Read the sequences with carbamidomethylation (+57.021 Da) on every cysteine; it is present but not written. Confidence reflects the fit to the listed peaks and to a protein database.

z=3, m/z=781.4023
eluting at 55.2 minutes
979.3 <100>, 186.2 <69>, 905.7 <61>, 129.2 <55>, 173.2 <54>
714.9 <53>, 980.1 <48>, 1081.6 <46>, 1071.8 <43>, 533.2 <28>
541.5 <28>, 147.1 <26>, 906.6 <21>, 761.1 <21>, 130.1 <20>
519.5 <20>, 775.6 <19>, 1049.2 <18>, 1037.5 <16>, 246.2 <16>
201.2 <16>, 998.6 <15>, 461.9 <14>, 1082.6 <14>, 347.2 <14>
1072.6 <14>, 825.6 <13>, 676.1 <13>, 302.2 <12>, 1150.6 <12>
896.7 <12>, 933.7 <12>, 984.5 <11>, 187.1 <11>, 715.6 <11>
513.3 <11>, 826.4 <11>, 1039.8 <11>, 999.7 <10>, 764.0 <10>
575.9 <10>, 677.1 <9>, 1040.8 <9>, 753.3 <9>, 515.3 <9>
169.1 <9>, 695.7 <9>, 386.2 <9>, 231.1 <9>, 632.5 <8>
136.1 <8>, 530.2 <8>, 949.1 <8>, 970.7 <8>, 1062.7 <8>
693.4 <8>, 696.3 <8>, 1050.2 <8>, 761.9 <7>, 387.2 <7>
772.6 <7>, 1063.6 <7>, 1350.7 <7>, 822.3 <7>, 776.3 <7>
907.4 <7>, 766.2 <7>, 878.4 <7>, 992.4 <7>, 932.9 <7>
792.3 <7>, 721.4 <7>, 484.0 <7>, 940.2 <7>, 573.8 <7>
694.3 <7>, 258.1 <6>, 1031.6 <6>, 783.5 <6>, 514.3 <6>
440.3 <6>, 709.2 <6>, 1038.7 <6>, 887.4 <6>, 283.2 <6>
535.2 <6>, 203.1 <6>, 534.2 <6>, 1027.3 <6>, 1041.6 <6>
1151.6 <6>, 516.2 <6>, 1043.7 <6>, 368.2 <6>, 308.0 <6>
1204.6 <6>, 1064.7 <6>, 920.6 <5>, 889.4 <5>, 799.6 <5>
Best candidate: SLGKFCEGLSILN(+0.98)RGSSGMTVK (secure)
PTMs: deamidation on N13
Theoretical neutral mass: 2341.1770 Da
Error: +3.4 ppm
Intensity explained: 52%
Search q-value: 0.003
Precursor neutral mass: 2341.185 Da
Stretches of unproven order: S1-L2, R14-S17
Peak identities:
979.3: y18^2
905.7: y17^2
129.2: y1-H2O
173.2: a2
714.9: y20^3
1071.8: y20^2
533.2: b5
147.1: y1
761.1: y15^2
519.5: y10^2
775.6: parent-H2O^3
1049.2: b20^2
1037.5: y10
246.2: y2
201.2: b2
998.6: b19^2
461.9: y9^2
347.2: y3
825.6: y16^2
676.1: y13^2
1150.6: y11
575.9: y11^2
515.3: b5-H2O
386.2: b4
632.5: y12^2
693.4: b6
1350.7: y13
822.3: b7
992.4: b9
932.9: b18^2
258.1: b3
440.3: b8^2
1038.7: y10 iso1
535.2: y5
534.2: b5 iso1
1151.6: y11 iso1
368.2: b4-H2O

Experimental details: Biological source: Sus scrofa domesticus. The study asks which proteins in seminal plasma extracellular vesicles relate to sperm motility in boars. Eight Duroc boars were split into high and low sperm motility groups (four each), and vesicle proteomes were compared by label-free LC-MS/MS alongside whole-transcriptome sequencing. Sample details: strain: Duroc; material: seminal plasma extracellular vesicles; method: nano-LC C18, Orbitrap Fusion Lumos, positive mode, data-dependent acquisition. Proteins were subjected to digestion with trypsin. Ion dissociation was performed by HCD. Fragment m/z values are accurate only to about 0.5.